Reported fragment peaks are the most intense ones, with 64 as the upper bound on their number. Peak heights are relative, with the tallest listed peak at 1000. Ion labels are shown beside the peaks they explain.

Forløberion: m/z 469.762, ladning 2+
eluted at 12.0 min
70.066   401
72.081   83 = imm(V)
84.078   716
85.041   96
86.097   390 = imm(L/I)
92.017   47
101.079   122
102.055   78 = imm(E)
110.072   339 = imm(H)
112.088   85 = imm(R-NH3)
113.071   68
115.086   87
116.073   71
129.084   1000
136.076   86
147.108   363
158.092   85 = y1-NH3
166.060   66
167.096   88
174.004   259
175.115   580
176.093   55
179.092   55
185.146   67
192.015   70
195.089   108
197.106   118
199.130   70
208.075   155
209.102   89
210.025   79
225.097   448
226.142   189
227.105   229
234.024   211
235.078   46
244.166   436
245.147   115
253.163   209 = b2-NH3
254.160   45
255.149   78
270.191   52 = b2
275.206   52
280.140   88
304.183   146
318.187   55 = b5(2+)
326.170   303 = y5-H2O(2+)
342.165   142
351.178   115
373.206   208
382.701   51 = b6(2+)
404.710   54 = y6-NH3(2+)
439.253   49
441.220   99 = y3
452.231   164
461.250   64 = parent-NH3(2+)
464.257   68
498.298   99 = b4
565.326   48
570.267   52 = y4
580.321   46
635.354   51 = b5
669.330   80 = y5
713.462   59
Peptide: LRVEHER
Assignment confidence: firm, 99%
Calculated monoisotopic mass: 937.5094 Da
Backbone bonds with an ion: 5 of 6
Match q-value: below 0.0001
Species: Mus musculus
Order not shown by the fragments: L1-R2

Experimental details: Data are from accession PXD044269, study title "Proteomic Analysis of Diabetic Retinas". The biological source of the sample is Mus musculus. The study asks how diabetes changes the retinal proteome and O-glycoproteome in mice. Retinas from streptozotocin-induced diabetic and vehicle-treated control mice were taken 12 weeks after injection and analysed by global GeLC-MS/MS proteomics, with a separate O-glycan enriched workflow. Experimental condition: strain: C57BL/6J; material: retina; extract: global proteome (no glycan enrichment). Digestion: trypsin. Spectra were acquired on LTQ Orbitrap Velos.